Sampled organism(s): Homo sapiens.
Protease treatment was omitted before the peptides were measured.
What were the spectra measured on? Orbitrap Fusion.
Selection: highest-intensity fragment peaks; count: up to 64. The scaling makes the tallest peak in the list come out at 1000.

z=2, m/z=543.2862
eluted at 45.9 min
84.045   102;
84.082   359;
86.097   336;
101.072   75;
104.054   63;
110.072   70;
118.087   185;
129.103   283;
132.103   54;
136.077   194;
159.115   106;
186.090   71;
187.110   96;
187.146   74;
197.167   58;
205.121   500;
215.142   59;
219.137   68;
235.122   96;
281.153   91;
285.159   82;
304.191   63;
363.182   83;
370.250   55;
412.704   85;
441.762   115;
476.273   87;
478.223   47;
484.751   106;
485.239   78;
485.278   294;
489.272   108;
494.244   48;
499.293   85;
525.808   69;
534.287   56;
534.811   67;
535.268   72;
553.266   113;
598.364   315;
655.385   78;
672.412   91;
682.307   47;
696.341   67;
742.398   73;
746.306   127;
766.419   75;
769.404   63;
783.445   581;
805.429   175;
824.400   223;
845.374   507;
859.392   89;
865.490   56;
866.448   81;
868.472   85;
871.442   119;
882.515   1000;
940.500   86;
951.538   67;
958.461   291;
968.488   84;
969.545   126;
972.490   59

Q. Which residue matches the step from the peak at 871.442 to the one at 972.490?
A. Measured gap 101.048 versus residue mass 101.048: a match to threonine (T).

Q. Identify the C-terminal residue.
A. That is valine (V).

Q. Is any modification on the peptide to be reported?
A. Modifications to report: none.

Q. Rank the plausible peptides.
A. LTEPHQVYV
Probability correct: 0.98
Close rivals: nothing close

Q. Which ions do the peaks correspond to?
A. imm L/I at 86.10, imm Y at 136.08, y(1) at 118.09, b(7) at 805.43, y(7) at 871.44, b(8)++ at 484.75, imm E-H2O at 84.05, y(2) at 281.15, a(8) at 940.50, b(8) at 968.49, imm Q at 101.07, a(2) at 187.15, y(6) at 742.40, imm H at 110.07, b(2) at 215.14, y(8) at 972.49, prec-H2O++ at 534.29
Likely co-fragmented peptide: KLQEVGQVSV/2 at m/z 543.81, with y(2) at 205.12, y(3) at 304.19, b(3) at 370.25, y(5) at 489.27, b(4) at 499.29, b(5) at 598.36, b(6) at 655.39, b(7) at 783.45, b(8) at 882.52, b(9) at 969.55